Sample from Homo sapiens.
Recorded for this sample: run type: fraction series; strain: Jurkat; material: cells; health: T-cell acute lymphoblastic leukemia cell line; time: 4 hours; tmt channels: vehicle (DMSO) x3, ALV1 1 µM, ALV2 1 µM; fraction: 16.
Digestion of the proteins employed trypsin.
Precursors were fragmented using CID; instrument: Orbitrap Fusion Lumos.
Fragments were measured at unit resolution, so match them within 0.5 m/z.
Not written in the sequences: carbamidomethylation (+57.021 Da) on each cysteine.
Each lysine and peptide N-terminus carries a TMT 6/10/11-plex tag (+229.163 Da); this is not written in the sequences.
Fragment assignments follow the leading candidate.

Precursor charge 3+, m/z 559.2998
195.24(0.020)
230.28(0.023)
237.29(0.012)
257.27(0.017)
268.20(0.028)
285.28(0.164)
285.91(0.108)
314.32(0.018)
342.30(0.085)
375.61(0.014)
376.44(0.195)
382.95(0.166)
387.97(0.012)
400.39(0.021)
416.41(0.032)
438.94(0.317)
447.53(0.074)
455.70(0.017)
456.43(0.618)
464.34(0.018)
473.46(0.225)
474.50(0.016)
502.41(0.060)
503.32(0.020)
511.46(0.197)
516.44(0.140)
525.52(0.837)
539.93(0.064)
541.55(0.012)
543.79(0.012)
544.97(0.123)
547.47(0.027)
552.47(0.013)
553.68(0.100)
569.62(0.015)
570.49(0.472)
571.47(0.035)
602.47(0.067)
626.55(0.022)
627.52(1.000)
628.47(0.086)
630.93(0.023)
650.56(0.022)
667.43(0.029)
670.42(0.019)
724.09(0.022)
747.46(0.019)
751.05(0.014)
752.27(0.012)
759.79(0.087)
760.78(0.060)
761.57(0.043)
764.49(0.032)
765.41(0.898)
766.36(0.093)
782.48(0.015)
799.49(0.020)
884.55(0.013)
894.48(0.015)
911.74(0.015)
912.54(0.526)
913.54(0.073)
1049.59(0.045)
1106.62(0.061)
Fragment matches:
376.44: y1
473.46: y2
570.49: y3
285.91: y3++
627.52: y4
764.49: y5
382.95: y5++
456.43: y6++
630.93: y9++
416.41: b2
650.56: b4
765.41: b5
912.54: b6
1049.59: b7
525.52: b7++
1106.62: b8
602.47: b9++
516.44: b7-H2O++
544.97: b8-H2O++
474.50: y2 iso1
571.47: y3 iso1
628.47: y4 iso1
766.36: b5 iso1
913.54: b6 iso1
Assignment: GEFSDFHGPPK
Confidence: 99%
Molecular formula: C72[13C]8H116N16[15N]2O21
Calculated mass: 1674.8772 Da
Precursor error: +0.3 ppm
Explained intensity: 77%
From protein: Nucleolar protein 8 (NOL8, Q76FK4)
Species: Homo sapiens